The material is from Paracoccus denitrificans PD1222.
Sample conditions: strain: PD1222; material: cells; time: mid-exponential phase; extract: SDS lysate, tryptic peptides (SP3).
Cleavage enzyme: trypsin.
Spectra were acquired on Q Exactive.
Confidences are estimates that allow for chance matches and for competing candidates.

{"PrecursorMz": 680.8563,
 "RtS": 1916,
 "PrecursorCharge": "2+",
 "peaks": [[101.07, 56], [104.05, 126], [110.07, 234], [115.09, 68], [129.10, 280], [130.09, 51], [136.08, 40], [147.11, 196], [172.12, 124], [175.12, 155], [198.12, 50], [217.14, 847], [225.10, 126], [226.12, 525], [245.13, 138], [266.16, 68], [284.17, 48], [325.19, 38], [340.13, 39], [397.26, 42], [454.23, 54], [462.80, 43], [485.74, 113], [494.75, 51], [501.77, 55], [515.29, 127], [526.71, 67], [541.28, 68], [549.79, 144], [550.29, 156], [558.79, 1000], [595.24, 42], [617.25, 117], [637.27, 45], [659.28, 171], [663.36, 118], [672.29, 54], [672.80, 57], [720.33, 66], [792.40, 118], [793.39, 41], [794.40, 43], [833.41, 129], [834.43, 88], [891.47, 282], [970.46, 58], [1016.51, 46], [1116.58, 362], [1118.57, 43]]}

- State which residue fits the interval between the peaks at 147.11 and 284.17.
  Gap 137.06: histidine (H), residue mass 137.06.

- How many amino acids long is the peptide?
  11 residues long.

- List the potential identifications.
  1. MLPQVEHELHK (99%)

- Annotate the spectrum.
  immonium Q = 101.07, immonium M = 104.05, immonium H = 110.07, y_1-H2O = 129.10, y_1-NH3 = 130.09, y_1 = 147.11, int(PQ-CO) = 198.12, a_2 = 217.14, int(PQ) = 226.12, b_2 = 245.13, y_2-H2O = 266.16, y_2 = 284.17, int(PQV) = 325.19, y_3 = 397.26, int(PQVE) = 454.23, y_9-H2O++ = 549.79, y_9++ = 558.79, y_5 = 663.36, int(PQVEHE) = 720.33, y_6 = 792.40, y_7 = 891.47, y_9 = 1116.58

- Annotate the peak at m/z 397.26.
  It is y_3 at m/z 397.26: the last 3 residues (LHK), charge 1+.

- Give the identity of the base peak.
  m/z 558.79 is y_9++: the last 9 residues (PQVEHELHK), charge 2+.

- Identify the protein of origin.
  Uncharacterized protein 2 in cox locus (P08302), residues 1 to 11.

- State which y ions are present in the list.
  y1, y2, y3, y5, y6, y7 and y9.